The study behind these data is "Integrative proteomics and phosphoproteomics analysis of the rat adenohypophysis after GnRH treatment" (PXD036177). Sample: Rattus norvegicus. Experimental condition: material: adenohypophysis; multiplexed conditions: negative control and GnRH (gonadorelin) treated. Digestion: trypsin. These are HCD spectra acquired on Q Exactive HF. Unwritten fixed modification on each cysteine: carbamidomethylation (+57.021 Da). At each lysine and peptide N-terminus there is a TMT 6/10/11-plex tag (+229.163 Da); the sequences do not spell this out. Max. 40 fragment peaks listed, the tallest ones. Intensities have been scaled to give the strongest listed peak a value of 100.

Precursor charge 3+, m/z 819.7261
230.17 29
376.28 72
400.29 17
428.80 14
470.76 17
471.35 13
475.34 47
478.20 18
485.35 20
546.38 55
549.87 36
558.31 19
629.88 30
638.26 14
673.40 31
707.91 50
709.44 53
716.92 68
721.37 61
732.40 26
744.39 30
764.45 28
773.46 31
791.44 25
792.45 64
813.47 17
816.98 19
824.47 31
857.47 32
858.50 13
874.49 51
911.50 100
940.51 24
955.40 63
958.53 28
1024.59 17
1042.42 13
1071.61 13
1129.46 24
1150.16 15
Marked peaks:
mz,ion
955.40,y8
857.47,b5
744.39,b4
230.17,whole tag
958.53,b6
940.51,b6-H2O
1129.46,y10
558.31,b3
478.20,y8²⁺
638.26,y5
1071.61,b7
1042.42,y9
Sequence: AQEWLTLQESSPGYSCSER
Confidence in the match: confident, 99%
Theoretical neutral mass: 2456.1481 Da; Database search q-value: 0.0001; From protein: G protein-coupled receptor 180 (Gpr180, A0ABK0L9Z7); Position in protein: 117-135; Organism: Rattus norvegicus; Residues whose order the peaks leave open: A1-E3, Q8-E9, P12-Y14, S15-R19